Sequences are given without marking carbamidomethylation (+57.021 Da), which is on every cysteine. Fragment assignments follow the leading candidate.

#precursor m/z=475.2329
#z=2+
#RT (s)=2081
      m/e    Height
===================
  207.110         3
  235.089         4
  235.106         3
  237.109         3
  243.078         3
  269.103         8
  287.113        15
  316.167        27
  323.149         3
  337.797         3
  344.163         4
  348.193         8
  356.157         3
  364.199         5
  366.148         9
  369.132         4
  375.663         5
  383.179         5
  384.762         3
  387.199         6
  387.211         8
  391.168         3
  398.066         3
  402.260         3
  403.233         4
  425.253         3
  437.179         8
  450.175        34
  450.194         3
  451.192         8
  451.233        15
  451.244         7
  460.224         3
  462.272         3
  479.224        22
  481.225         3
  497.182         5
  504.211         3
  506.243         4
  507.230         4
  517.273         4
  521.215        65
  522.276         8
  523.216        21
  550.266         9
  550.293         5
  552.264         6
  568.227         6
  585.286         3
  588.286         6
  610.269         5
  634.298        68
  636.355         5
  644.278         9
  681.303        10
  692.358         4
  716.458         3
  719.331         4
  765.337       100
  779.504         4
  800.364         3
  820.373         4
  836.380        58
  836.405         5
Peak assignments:
m/z 287.113: y2
m/z 450.175: y3
m/z 521.215: y4
m/z 634.298: y5
m/z 765.337: y6
m/z 383.179: y6++
m/z 836.380: y7
m/z 316.167: b3
m/z 269.103: y2-H2O
m/z 207.110: int(AY-CO)
m/z 235.106: int(AY)
m/z 366.148: int(AYM)
Candidates, best first:
1. IAMIAYMH (prob. 99%)
Monoisotopic mass: 948.4561 Da; Precursor error: -5.1 ppm; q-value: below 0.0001; Source protein: Cytochrome c2 (CCNA_03030, A0A0H3CC26); Residues: 162-169; Observed mass: 948.451 Da; Peptide ends: one end was not made by the enzyme; Residues the ladder does not order: M7-H8

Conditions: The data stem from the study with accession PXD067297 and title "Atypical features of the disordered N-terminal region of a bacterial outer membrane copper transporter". Organism: Caulobacter vibrioides NA1000. Sample details: strain: NA1000; medium: PYE. Digested with trypsin. The mass spectrometer was timsTOF Pro.